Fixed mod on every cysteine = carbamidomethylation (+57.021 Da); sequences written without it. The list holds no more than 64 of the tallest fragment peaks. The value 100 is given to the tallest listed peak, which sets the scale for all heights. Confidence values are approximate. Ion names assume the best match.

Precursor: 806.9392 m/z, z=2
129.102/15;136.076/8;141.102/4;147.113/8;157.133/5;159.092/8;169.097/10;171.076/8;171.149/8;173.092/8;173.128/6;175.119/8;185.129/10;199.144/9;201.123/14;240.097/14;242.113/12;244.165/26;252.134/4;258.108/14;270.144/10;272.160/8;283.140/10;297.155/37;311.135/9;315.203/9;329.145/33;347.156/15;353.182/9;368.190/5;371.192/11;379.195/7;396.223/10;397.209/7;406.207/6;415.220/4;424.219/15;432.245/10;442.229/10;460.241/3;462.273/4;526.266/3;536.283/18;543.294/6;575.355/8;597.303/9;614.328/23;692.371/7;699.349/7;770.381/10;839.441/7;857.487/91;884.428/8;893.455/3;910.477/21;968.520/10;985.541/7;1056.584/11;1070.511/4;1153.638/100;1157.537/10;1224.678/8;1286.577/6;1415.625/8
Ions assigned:
129.102	y1-H2O
141.102	internal AP-CO
147.113	y1
169.097	internal AP
173.092	internal TA
173.128	a2
201.123	b2
244.165	y2
270.144	b3-H2O
283.140	internal QPG
297.155	internal PAQ
315.203	y3
347.156	internal SSTA
371.192	b4-H2O
396.223	internal PGQL
432.245	a5
442.229	b5-H2O
460.241	b5
462.273	y4
543.294	internal PGQLF
575.355	y5
614.328	internal PGQLFA
857.487	y8
968.520	y9-NH3
985.541	y9
1056.584	y10
1153.638	y11
1224.678	y12
Proposed peptide: LSSTAPAQPGQLFAPK
Confidence: 99%
Other candidates: none close
Modifications: none
Calculated monoisotopic mass: 1611.8621 Da
Intensity explained: 59%
Bonds covered: 11 of 15
Species: Mus musculus
Neutral mass: 1611.864 Da

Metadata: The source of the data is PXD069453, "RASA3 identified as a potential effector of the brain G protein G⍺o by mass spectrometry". The origin of the sample is Mus musculus. Sample details: material: whole brain lysate immunoprecipitate; treatment: control IgG IP; extract: gel plug in-gel tryptic digest. The sample was digested using trypsin. What were the spectra measured on? Q Exactive Plus.